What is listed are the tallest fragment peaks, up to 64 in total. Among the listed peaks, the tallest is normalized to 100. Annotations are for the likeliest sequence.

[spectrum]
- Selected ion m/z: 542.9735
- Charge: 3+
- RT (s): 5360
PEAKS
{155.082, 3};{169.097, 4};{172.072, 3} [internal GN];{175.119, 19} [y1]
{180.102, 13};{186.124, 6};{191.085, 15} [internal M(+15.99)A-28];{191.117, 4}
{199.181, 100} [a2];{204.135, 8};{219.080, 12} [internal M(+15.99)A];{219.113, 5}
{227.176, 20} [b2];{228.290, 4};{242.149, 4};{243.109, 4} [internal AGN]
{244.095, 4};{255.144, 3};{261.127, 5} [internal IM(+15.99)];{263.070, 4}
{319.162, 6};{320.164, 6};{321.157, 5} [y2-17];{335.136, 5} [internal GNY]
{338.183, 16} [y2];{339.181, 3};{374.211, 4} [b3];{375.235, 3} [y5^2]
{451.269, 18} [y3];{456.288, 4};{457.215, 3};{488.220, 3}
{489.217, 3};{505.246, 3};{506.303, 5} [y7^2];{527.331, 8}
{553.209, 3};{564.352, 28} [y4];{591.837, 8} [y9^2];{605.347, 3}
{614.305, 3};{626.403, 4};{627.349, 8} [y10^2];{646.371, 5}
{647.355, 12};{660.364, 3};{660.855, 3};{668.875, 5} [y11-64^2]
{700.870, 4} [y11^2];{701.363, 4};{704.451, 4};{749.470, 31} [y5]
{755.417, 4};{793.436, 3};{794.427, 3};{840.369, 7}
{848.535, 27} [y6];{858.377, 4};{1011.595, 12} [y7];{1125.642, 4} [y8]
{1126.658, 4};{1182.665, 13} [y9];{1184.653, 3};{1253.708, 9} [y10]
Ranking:
* LIM(+15.99)AGNYVK(+57.02)IIYR (prob. 0.45)
* LIM(+15.99)AGNYVK(+57.02)LIYR (prob. 0.45)
The sequence fits with Ile and with Leu.
Neutral mass: 1625.899 Da

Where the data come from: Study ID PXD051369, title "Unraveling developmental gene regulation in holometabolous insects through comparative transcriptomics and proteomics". The origin of the sample is Bombyx mori. Sample details: material: whole animal; time: egg, freshly laid (white); stage: egg. Proteins were digested with trypsin. MS/MS on Orbitrap Exploris 480, fragmentation by HCD.